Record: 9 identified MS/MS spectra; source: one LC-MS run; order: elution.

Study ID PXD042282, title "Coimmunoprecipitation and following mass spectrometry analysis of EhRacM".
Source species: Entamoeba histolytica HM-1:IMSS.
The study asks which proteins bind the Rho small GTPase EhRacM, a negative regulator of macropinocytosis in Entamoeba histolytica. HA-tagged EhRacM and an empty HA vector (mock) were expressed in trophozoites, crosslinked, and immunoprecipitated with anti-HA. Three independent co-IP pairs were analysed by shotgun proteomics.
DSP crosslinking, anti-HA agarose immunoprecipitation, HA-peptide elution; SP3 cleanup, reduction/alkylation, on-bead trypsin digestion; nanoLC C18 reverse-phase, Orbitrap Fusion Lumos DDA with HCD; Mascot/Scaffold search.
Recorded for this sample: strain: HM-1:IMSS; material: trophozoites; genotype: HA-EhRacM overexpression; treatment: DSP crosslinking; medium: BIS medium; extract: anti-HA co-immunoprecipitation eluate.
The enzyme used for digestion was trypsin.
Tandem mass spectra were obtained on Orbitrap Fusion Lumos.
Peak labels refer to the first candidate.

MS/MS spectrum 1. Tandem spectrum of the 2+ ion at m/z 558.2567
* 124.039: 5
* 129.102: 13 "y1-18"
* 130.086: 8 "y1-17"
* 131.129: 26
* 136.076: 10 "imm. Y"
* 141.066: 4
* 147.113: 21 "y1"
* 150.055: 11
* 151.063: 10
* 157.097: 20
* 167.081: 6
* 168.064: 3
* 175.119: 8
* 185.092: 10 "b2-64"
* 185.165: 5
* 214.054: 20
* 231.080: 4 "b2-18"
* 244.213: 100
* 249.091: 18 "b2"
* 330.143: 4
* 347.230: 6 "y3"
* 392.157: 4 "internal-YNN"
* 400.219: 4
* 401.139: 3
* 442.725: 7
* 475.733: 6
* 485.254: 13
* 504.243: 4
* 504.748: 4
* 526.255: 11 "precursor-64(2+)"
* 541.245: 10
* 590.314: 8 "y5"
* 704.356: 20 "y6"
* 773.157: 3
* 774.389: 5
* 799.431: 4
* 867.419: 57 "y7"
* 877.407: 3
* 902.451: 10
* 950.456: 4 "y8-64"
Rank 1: TM[+15.9949]YNNESIK (0.99)
Explained intensity: 39% | Taxon: Entamoeba histolytica | Order not shown by the fragments: T1-M2, N5-E6, S7-I8

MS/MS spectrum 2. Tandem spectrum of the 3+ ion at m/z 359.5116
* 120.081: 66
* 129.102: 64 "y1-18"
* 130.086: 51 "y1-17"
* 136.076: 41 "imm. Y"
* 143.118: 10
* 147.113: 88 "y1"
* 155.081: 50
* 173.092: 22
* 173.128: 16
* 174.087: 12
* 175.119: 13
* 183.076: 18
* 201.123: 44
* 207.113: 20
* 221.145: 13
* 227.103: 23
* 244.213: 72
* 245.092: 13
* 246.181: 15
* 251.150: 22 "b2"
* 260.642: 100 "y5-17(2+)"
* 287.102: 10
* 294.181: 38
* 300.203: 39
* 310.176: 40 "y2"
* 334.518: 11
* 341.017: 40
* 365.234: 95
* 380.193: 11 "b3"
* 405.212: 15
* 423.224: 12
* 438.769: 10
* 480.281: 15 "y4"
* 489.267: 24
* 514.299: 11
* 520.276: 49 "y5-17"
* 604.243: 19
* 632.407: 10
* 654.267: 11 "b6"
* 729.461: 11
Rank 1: IHEC[+57.0215]GGLYK (0.99)
Explained intensity: 40% | Taxon: Entamoeba histolytica | Order not shown by the fragments: I1-H2, C4-G5

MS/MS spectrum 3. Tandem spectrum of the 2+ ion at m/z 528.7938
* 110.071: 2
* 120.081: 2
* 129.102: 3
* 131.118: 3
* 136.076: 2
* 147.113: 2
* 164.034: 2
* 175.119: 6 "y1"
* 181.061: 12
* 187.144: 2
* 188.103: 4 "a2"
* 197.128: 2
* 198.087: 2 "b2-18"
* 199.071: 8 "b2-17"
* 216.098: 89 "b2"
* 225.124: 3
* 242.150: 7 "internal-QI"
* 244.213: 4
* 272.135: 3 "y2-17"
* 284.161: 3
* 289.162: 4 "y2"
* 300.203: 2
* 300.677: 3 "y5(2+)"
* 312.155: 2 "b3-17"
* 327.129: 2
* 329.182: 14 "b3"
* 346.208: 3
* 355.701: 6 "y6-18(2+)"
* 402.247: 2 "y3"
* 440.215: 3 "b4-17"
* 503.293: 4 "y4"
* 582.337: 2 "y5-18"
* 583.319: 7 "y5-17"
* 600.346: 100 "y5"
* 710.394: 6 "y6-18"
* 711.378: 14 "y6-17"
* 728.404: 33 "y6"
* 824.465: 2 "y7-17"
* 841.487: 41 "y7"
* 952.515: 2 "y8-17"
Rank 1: SQIQPTINR (0.99)
Explained intensity: 88% | Taxon: Entamoeba histolytica | Order not shown by the fragments: S1-Q2

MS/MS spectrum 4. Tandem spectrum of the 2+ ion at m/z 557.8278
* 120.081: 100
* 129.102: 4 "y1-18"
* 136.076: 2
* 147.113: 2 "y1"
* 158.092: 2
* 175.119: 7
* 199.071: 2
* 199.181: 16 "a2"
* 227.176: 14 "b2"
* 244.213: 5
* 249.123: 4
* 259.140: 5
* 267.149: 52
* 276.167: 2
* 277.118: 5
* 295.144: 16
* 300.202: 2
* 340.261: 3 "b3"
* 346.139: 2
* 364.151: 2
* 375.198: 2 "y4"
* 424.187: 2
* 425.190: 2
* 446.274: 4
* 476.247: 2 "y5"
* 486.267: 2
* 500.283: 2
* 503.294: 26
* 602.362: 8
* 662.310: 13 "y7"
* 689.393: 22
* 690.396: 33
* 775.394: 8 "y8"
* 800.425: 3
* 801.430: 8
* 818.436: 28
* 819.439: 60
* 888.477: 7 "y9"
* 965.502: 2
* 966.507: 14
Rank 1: LLLIGETGNGK (0.90)
Explained intensity: 15% | Order not shown by the fragments: G5-E6, G8-G10
Another precursor seems to contribute: FFESVGGITR, 2+, precursor 556.79. Ions: y1 175.12, y2 276.17, b2 295.14, b3 424.19, y4 446.27, y5 503.29, y6 602.36, y7 689.39, y8 818.44, y9 965.50

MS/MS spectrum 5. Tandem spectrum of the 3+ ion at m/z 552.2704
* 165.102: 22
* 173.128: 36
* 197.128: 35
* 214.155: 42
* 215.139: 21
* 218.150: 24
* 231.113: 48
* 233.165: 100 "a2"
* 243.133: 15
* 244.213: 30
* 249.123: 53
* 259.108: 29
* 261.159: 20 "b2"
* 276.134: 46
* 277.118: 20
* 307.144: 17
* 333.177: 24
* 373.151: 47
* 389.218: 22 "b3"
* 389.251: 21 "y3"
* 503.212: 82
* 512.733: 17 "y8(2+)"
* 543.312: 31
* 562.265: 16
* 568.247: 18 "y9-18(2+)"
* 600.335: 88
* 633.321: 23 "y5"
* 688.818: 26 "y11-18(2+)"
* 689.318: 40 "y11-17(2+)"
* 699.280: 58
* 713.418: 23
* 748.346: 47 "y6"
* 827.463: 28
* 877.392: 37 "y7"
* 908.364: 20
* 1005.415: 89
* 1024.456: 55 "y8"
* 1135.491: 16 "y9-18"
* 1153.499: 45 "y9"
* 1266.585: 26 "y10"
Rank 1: LFQIEFEDEDNKK (0.99)
Explained intensity: 35% | Taxon: Entamoeba histolytica | Order not shown by the fragments: L1-F2, E9-D10, N11-K13

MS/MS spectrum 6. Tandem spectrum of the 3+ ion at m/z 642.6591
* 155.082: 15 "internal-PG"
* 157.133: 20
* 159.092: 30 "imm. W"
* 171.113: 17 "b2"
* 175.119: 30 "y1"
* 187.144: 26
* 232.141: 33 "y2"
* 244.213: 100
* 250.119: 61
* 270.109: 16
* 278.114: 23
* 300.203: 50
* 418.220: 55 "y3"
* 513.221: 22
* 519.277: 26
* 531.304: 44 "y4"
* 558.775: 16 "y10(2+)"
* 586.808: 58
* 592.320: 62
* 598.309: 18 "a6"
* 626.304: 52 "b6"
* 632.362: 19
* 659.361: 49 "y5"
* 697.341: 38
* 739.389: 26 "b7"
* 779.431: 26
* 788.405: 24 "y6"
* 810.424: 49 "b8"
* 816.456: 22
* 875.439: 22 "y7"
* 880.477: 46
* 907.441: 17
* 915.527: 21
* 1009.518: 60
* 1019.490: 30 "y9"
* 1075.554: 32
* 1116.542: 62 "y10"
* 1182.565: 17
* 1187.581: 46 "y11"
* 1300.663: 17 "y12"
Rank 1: IGGNFHIAPGSSEQLWGR (0.99)
Explained intensity: 45% | Taxon: Entamoeba histolytica | Order not shown by the fragments: I1-G2, G3-H6, G10-S11

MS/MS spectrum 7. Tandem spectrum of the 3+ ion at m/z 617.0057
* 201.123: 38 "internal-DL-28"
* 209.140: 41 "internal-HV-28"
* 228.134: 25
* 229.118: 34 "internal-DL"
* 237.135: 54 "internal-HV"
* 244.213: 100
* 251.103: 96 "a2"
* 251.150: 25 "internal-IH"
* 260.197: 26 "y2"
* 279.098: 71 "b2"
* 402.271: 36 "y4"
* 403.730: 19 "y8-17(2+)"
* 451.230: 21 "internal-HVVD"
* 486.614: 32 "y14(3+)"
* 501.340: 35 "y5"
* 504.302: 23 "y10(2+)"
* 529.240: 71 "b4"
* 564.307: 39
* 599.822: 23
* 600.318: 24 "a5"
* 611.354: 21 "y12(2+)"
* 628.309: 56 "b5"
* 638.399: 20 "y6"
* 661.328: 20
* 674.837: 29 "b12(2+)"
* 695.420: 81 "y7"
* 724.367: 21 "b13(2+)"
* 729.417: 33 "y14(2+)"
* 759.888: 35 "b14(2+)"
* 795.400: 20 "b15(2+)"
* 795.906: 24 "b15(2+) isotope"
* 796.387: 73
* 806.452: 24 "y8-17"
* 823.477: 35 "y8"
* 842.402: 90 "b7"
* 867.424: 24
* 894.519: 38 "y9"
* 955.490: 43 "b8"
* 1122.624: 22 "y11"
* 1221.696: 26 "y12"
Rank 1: DYIHVVDLAQGHVAALK (0.99)
Explained intensity: 81% | Taxon: Entamoeba histolytica | Order not shown by the fragments: D1-Y2, L16-K17

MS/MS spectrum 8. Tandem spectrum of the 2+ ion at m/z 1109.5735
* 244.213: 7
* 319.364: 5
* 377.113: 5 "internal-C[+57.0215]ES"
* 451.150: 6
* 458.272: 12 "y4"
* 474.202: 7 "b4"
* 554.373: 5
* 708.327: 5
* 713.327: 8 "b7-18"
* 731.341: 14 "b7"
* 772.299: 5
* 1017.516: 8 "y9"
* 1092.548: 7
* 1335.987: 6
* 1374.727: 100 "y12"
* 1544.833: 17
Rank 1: ALC[+57.0215]ESLGIPFITLESEPVSR (0.90)
Explained intensity: 71% | Taxon: Entamoeba histolytica | Order not shown by the fragments: A1-E4, S5-G7, P9-I11, T12-E16, P17-R20

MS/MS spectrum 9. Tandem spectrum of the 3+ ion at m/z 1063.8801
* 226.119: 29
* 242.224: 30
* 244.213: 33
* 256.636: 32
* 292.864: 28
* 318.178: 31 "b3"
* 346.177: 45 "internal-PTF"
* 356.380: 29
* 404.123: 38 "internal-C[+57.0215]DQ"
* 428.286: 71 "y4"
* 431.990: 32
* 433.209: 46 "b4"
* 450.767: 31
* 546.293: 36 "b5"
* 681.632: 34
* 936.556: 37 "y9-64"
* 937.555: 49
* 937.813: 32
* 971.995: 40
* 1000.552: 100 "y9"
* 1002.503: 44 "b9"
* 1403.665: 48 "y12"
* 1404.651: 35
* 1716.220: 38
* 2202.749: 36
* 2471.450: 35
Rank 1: LFGDLIEVDLVQPTFVC[+57.0215]DQPQLM[+15.9949]SPLAK (0.90)
Explained intensity: 48% | Taxon: Entamoeba histolytica | Order not shown by the fragments: L1-G3, I6-D9, L10-V16, C17-Q19, P20-S24, P25-K28